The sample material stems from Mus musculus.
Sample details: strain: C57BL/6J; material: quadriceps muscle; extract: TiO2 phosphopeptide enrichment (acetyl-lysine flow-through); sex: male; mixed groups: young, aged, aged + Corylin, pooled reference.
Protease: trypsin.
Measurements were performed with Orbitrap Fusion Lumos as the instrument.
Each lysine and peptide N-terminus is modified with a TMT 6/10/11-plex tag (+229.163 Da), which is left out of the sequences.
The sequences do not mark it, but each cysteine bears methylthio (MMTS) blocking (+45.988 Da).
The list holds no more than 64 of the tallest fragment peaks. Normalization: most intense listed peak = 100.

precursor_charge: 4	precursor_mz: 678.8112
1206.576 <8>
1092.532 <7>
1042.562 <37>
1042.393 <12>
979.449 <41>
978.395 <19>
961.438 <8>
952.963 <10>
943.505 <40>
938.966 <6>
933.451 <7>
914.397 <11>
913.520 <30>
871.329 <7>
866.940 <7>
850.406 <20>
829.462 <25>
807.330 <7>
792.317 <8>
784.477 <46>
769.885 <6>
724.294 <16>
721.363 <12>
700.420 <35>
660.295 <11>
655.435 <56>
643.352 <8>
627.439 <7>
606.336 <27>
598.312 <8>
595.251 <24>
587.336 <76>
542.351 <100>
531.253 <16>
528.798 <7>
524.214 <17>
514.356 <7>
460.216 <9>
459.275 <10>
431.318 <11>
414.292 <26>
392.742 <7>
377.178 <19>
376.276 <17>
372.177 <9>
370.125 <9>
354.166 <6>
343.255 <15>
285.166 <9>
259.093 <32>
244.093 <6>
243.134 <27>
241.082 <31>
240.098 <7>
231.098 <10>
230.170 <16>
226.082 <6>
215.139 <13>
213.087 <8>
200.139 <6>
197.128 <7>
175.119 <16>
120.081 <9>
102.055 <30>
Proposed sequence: IAQLEEELEEEQGNM[Oxidation]EAM[Oxidation]SDR [almost certain, 99%]
Mods: oxidation on M15 and oxidation on M18 | Elemental formula: C106[13C]4H179N28[15N]O46S2 | Precursor mass error: +1.9 ppm | Intensity explained: 48% | Protein: Myosin-11 (Myh11, O08638) | Protein positions: 1738-1758 | Protein's organism: Mus musculus
Fragment matches:
E immonium: 102.06
y1: 175.12
whole tag: 230.17
b1: 343.26
internal-LEE-H2O: 354.17
internal-LEE: 372.18
y3: 377.18
b2: 414.29
y4-CH4SO: 460.22
a3: 514.36
y4: 524.21
y5-CH4SO: 531.25
b3: 542.35
y5: 595.25
a4: 627.44
b4: 655.44
y6-CH4SO: 660.30
y6: 724.29
b5: 784.48
y7-CH4SO: 807.33
y7: 871.33
b6: 913.52
y9-CH4SO: 978.40
y9: 1042.39
b7: 1042.56